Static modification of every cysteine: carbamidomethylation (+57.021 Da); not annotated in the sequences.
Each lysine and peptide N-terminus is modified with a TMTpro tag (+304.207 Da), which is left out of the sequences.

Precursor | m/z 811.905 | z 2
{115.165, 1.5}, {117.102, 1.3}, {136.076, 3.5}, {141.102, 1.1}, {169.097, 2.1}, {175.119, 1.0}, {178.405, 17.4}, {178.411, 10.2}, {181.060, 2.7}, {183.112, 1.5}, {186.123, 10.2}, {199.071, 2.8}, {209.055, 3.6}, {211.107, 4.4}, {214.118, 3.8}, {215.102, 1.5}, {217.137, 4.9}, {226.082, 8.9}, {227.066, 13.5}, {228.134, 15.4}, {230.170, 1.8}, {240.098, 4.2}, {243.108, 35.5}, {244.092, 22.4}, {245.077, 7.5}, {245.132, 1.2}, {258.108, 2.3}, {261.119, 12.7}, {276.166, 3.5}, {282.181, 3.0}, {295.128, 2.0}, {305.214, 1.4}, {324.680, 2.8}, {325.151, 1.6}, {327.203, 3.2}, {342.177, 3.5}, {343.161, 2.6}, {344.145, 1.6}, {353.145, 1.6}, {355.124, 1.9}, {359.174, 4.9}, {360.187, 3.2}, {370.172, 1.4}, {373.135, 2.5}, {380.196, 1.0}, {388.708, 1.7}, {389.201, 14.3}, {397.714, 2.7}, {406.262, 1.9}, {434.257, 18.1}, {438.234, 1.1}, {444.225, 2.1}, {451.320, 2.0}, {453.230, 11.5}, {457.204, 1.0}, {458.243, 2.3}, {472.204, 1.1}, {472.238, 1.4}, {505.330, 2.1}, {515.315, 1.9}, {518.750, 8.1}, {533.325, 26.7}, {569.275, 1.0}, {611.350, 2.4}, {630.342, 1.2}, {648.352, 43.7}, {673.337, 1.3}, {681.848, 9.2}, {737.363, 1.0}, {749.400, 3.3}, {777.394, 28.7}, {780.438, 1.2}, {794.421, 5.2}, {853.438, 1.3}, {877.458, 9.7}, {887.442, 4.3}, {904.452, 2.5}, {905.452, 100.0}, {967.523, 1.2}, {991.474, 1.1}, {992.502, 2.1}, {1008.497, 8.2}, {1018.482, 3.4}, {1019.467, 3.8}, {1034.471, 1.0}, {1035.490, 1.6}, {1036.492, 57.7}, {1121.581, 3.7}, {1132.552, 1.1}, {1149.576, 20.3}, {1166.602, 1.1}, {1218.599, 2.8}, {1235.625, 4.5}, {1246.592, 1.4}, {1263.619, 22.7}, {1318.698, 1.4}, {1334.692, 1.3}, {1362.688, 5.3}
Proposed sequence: EVDEQMLNVQN (confident)
Modifications: only the fixed ones | Calculated mass: 1621.7942 Da | Share of listed intensity explained: 77% | Cleavage: one end was not made by the enzyme | Residues the ladder does not order: Q10-N11
Matched peaks: int(NV-CO) = 186.123, int(NV) = 214.118, int(VD) = 215.102, int(ML-CO) = 217.137, int(DE-H2O) = 227.066, int(LN) = 228.134, int(EQ-H2O) = 240.098, y2-H2O = 243.108, y2-NH3 = 244.092, int(DE) = 245.077, int(ML) = 245.132, int(EQ) = 258.108, y2 = 261.119, tag ion = 305.214, int(LNV) = 327.203, y3-H2O = 342.177, y3-NH3 = 343.161, int(VDE) = 344.145, int(DEQ-H2O) = 355.124, int(MLN) = 359.174, y3 = 360.187, int(DEQ) = 373.135, a1 = 406.262, b1 = 434.257, y4-NH3 = 457.204, int(MLNV) = 458.243, int(VDEQ) = 472.204, a2 = 505.330, b2-H2O = 515.315, b2 = 533.325, b3-H2O = 630.342, b3 = 648.352, a4 = 749.400, b4 = 777.394, a5 = 877.458, b5-H2O = 887.442, b5 = 905.452, a6 = 1008.497, b6-H2O = 1018.482, b6-NH3 = 1019.467, b6 = 1036.492, a7 = 1121.581, b7-NH3 = 1132.552, b7 = 1149.576, a8 = 1235.625, b8-NH3 = 1246.592, b8 = 1263.619, a9 = 1334.692, b9 = 1362.688

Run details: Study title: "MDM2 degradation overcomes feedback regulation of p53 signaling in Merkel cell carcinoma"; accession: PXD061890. The biological source of the sample is Homo sapiens. The proteins underwent trypsin digestion. Acquisition details: instrument Orbitrap Fusion Lumos, fragmentation HCD.